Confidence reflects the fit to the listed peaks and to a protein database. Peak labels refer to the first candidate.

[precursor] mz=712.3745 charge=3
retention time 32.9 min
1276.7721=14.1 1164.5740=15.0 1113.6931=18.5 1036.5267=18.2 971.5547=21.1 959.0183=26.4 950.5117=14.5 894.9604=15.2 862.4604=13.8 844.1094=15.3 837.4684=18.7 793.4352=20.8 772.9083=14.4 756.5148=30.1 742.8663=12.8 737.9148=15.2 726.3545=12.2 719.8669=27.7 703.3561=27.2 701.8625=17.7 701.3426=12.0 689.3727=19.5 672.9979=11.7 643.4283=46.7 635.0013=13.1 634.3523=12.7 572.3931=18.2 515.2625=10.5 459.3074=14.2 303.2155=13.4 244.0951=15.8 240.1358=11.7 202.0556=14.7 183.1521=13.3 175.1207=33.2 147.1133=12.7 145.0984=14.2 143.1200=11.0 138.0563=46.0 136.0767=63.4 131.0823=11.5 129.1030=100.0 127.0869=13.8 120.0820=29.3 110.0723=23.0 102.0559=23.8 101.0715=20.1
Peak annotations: y1 +R 175.1207 | y2 +K 303.2155 | y4 +GV 459.3074 | y5 +L 572.3931 | y6 +A 643.4283 | y7 +L 756.5148 | y13 2+ 737.9148 | y15 2+ +AQ 837.4684 | y17 2+ +DQ 959.0183 | y14-NH3 2+ 793.4352 | y17-NH3 2+ 950.5117 | immonium Q 101.0715 | immonium E 102.0559 | immonium Y 136.0767
Interpretation: AM(ox)DQAQQAYNELLALGVKR
Confidence in the match: very high
Elemental formula: C91H151N27O30S | Monoisotopic mass: 2134.0841 Da | Error: +8.2 ppm | Explained intensity: 36% | Protein match: Flavin-dependent thymidylate synthase (thyX, A0A8S0WLM2) | Location: 125-143 | Precursor neutral mass: 2134.102 Da | Order taken from the database: A1-M2, D3-Q4, A5-Q6, Q7-L12, G16-V17

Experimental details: The sample derives from Acididesulfobacillus acetoxydans. Recorded for this sample: strain: DSM 29876; material: cells; medium: anoxic basal medium with glycerol and yeast extract; time: mid-exponential phase; treatment: nitrate as electron acceptor (20 mM nitrate). The digestion used trypsin. Spectra were acquired by HCD fragmentation; the instrument was Orbitrap Exploris 480.